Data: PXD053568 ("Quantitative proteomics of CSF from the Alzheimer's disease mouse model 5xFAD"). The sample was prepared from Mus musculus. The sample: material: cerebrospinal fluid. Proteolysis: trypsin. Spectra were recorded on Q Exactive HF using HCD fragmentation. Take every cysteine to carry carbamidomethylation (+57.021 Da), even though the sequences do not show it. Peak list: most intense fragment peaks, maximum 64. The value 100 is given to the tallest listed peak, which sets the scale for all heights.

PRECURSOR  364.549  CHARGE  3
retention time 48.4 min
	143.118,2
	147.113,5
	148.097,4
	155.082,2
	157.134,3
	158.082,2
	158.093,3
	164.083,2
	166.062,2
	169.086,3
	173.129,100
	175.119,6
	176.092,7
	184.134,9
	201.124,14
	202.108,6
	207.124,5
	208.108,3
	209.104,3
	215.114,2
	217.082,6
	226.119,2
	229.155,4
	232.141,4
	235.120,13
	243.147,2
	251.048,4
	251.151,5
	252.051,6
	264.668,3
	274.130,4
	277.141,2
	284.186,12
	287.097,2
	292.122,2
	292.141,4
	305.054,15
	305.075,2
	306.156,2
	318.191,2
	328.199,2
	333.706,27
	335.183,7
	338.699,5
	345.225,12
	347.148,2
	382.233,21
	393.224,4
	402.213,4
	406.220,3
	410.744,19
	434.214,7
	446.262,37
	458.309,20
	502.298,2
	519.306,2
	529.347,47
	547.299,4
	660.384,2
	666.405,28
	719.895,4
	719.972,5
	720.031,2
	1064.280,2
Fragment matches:
173.129 a(2)
529.347 y(5)
446.262 y(9)++
666.405 y(6)
333.706 y(6)++
382.233 y(7)++
458.309 y(4)
410.744 y(8)++
201.124 b(2)
235.120 int PH
345.225 y(3)
175.119 y(1)
207.124 int PH-CO
232.141 y(2)
292.141 int GPH
209.104 int HA
158.093 y(1)-NH3
328.199 y(3)-NH3
306.156 int PHA
215.114 y(2)-NH3
226.119 int AGP
155.082 int GP
Best match: SLAGPHAILGR, probability 99%
Modified residues: none; Chemical formula: C48H82N16O13; Bonds covered: 9 of 10; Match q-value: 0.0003; Protein match: Extracellular superoxide dismutase [Cu-Zn] (Sod3, O09164); Location: 180-190